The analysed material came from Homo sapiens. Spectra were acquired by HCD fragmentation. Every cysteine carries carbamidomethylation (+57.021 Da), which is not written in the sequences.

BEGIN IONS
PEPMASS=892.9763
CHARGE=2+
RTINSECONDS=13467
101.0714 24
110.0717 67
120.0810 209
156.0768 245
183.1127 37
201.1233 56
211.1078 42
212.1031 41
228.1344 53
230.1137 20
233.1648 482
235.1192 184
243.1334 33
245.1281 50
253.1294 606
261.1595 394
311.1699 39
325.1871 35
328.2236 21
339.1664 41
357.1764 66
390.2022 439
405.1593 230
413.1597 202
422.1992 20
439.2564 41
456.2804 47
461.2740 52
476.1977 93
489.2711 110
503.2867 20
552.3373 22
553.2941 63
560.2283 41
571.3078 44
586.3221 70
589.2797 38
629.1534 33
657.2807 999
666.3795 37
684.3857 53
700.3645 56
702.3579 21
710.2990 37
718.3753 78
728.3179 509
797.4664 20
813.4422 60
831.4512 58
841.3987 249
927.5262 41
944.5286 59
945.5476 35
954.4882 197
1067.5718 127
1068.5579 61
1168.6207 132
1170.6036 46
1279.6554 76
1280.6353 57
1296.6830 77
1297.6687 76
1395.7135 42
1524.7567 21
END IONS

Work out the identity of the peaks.
156.0768 y1; 253.1294 y2; 413.1597 y3; 560.2283 y4; 657.2807 y5; 728.3179 y6; 841.3987 y7; 954.4882 y8; 1067.5718 y9; 1168.6207 y10; 1296.6830 y11; 261.1595 b2; 390.2022 b3; 489.2711 b4; 718.3753 b6; 235.1192 y2-H2O; 1279.6554 y11-NH3; 700.3645 b6-H2O; 813.4422 b7-H2O; 927.5262 b8-NH3; 233.1648 a2; 461.2740 a4; 212.1031 internal QT-H2O; 228.1344 internal VQ; 230.1137 internal QT; 243.1334 internal IE; 245.1281 internal PF; 328.2236 internal TLL; 339.1664 internal EVQ-H2O; 357.1764 internal EVQ; 405.1593 internal PFC; 456.2804 internal QTLL; 476.1977 internal APFC; 101.0714 Imm-Q; 110.0717 Imm-H; 120.0810 Imm-F

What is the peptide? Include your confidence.
FIEVQTLLLAPFCPH (confidence 0.99)

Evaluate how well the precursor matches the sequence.
Calculated m/z 892.9738 implies an error of +2.8 ppm.